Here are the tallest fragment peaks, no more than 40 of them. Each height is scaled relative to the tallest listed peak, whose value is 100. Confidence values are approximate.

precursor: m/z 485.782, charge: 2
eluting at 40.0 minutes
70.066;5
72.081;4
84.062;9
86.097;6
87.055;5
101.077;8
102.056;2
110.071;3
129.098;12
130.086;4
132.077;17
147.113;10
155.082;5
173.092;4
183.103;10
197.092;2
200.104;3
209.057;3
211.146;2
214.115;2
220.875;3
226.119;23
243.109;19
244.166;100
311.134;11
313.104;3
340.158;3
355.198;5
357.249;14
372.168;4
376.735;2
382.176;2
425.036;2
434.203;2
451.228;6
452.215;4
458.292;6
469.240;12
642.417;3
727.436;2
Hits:
1. EAQALTPIK (0.98)
Modifications: none; Intensity explained: 21%; Protein's organism: Streptococcus pneumoniae; Residues whose order the peaks leave open: E1-Q3, A4-L5, P7-I8
Explained peaks: immonium P 70.066, immonium L/I 86.097, a(1) 102.056, y(1)-NH3 130.086, y(1) 147.113, a(2) 173.092, b(3)-H2O 311.134, y(3) 357.249, y(7)-H2O^2 376.735, b(4)-H2O 382.176, y(4) 458.292, y(6) 642.417

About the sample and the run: Species in the dataset: Streptococcus pneumoniae TIGR4 and Streptococcus pneumoniae D39. Proteins were digested with trypsin. The instrument used was Q Exactive HF.